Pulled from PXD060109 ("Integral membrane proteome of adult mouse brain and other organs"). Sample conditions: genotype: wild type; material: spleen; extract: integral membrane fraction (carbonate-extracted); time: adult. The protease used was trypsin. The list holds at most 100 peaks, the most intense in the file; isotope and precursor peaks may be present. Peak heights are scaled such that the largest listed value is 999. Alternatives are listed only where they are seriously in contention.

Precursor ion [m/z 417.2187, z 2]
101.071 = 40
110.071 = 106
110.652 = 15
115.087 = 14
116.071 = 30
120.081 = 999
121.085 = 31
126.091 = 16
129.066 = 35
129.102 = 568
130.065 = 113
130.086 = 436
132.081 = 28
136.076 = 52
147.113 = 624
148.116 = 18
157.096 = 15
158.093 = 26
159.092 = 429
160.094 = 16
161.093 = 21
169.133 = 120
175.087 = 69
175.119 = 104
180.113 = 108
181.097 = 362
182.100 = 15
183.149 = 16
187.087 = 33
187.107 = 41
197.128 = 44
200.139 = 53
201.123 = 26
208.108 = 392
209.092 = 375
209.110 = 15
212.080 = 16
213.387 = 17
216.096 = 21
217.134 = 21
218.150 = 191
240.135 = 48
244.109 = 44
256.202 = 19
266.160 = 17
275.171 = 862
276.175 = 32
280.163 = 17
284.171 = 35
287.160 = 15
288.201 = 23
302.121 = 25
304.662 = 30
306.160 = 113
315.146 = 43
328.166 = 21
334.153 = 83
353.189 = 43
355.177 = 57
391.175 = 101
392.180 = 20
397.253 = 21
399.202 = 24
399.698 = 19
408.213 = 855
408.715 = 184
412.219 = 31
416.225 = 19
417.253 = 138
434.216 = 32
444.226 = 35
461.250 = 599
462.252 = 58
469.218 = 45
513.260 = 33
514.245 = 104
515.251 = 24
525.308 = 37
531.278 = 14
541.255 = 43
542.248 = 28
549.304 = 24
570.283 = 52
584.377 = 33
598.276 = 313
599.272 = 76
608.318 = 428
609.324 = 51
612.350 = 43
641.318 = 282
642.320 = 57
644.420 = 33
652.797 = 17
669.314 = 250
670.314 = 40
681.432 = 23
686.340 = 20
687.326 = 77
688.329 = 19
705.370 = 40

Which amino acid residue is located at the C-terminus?
Lysine, symbol K.

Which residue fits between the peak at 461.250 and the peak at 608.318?
The match is phenylalanine (F): gap 147.068, residue mass 147.068.

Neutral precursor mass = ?
Neutral mass = 2 × (m/z − 1.00728) = 832.423 Da.

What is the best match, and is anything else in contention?
QPFWGAK
Confidence: 0.99

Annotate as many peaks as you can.
101.071 -> a1, 120.081 -> imm. F, 121.085 -> imm. F iso1, 129.066 -> int. GA, 129.102 -> y1-H2O, 130.086 -> y1-NH3, 147.113 -> y1, 148.116 -> y1 iso1, 159.092 -> imm. W, 160.094 -> imm. W iso1, 200.139 -> y2-H2O, 201.123 -> y2-NH3, 208.108 -> b2-H2O, 209.092 -> b2-NH3, 209.110 -> b2-H2O iso1, 218.150 -> y2, 244.109 -> int. WG, 275.171 -> y3, 276.175 -> y3 iso1, 304.662 -> y5²⁺, 306.160 -> int. FW-CO, 315.146 -> int. WGA, 334.153 -> int. FW, 353.189 -> y6²⁺, 355.177 -> b3-H2O, 391.175 -> int. FWG, 392.180 -> int. FWG iso1, 408.213 -> p-H2O²⁺, 408.715 -> p-H2O²⁺ iso1, 444.226 -> y4-NH3, 461.250 -> y4, 462.252 -> y4 iso1, 541.255 -> b4-H2O, 598.276 -> b5-H2O, 608.318 -> y5, 609.324 -> y5 iso1, 669.314 -> b6-H2O, 670.314 -> b6-H2O iso1, 687.326 -> b6, 688.329 -> b6 iso1, 705.370 -> y6

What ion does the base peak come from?
The peak at m/z 120.081 is imm. F: the immonium ion of phenylalanine.

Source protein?
Glycerophosphoinositol inositolphosphodiesterase GDPD2 (Gdpd2, Q9ESM6), residues 315 to 321.

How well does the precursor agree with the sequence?
Calc. m/z 417.2189, error -0.4 ppm.